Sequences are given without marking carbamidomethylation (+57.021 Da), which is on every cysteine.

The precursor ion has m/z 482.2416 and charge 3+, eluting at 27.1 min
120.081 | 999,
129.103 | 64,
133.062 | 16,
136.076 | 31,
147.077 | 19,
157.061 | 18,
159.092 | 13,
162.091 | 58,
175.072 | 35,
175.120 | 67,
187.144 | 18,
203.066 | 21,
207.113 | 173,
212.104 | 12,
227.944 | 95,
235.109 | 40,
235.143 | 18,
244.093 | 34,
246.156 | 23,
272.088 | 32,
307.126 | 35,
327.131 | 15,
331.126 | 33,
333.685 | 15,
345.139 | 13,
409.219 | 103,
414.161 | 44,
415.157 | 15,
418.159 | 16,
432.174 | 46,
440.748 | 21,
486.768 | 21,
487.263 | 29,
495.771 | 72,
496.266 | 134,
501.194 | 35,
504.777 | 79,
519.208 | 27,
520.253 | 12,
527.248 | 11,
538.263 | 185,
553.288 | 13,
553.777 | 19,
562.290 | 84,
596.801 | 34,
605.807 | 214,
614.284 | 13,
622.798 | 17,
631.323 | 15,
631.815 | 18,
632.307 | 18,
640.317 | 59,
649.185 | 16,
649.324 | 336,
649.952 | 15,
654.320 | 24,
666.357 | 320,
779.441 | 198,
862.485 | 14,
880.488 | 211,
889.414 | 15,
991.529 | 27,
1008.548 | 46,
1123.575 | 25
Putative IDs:
1. FSSDRTITQYAR 0.90
Elemental formula: C62H97N19O21; Monoisotopic mass: 1443.7106 Da; Precursor error: -5.3 ppm; Explained intensity: 60%; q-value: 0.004; Order taken from the database: R5-Q9
Interpreted peaks: immonium F at 120.081, immonium Y at 136.076, internal SS-CO at 147.077, internal SS-H2O at 157.061, internal SS at 175.072, y1+ at 175.120, internal SD at 203.066, a2+ at 207.113, b2+ at 235.109, y2+ at 246.156, y3+ at 409.219, y8-H2O++ at 495.771, y8-NH3++ at 496.266, y8++ at 504.777, y4-NH3+ at 520.253, y9-H2O++ at 553.288, y9-NH3++ at 553.777, y9++ at 562.290, y10-H2O++ at 596.801, y10++ at 605.807, y11-H2O++ at 640.317, y11++ at 649.324, y8-NH3+ at 991.529, y8+ at 1008.548, y9+ at 1123.575

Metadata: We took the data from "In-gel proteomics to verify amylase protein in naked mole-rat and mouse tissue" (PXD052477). The study's record names Mus musculus and Heterocephalus glaber. Recorded for this sample: extract: in-gel tryptic digest. The proteins had been digested by trypsin. MS2 spectra: HCD, acquired on Orbitrap Exploris 480.